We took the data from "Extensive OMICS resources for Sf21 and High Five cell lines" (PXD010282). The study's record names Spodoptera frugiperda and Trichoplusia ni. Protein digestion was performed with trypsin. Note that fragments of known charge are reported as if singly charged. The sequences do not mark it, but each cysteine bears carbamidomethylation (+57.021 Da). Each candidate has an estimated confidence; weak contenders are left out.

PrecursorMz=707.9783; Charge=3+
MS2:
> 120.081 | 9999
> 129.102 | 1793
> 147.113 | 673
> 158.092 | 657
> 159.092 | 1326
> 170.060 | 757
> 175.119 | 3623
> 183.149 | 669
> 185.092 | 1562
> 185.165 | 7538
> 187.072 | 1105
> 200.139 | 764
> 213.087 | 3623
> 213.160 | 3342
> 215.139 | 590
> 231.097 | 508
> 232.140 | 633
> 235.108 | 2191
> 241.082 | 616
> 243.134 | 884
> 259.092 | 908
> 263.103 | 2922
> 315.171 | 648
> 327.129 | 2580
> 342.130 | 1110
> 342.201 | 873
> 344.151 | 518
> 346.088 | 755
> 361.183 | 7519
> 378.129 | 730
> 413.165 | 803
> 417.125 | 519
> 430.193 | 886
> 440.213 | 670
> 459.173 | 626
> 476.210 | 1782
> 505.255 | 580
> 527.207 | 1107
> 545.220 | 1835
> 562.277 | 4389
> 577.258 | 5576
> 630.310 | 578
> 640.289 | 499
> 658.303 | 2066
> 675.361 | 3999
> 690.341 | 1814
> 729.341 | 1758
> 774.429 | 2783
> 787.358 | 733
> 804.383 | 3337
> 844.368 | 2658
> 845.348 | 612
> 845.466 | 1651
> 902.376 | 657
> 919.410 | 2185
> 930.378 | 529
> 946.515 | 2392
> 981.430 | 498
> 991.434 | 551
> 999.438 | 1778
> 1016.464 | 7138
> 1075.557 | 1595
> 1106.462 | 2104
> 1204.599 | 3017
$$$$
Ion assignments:
  175.12 y1+ +R
  361.18 y3+ +GE
  476.21 y4+ +D
  577.26 y5+ +T
  690.34 y6+ +L
  804.38 y7+ +N
  919.41 y8+ +D
  1016.46 y9+ +P
  200.14 b2+ +KA
  430.19 b4+ +DD
  545.22 b5+ +D
  658.30 b6+ +L
  729.34 b7+ +A
  844.37 b8+ +D
  991.43 b9+ +F
  1106.46 b10+ +D
  787.36 y7-NH3+
  999.44 y9-NH3+
  413.17 b4-NH3+
  527.21 b5-H2O+
  640.29 b6-H2O+
  630.31 a6+
  185.09 int. DP-CO
  187.07 int. AD
  213.09 int. DP
  215.14 int. LT
  235.11 int. DF-CO
  263.10 int. DF
  327.13 int. PDN
  344.15 int. DDL
  346.09 int. DDD
  378.13 int. DFD
  417.13 int. ADDD
  440.21 int. PDNL
  459.17 int. DDDL
  120.08 imm. F
Peptide call: KADDDLADFDPDNLTDGER
P(correct): 99%
Elemental formula: C87H132N24O38
Cleavages seen: 15 of 18
Neutral mass: 2120.913 Da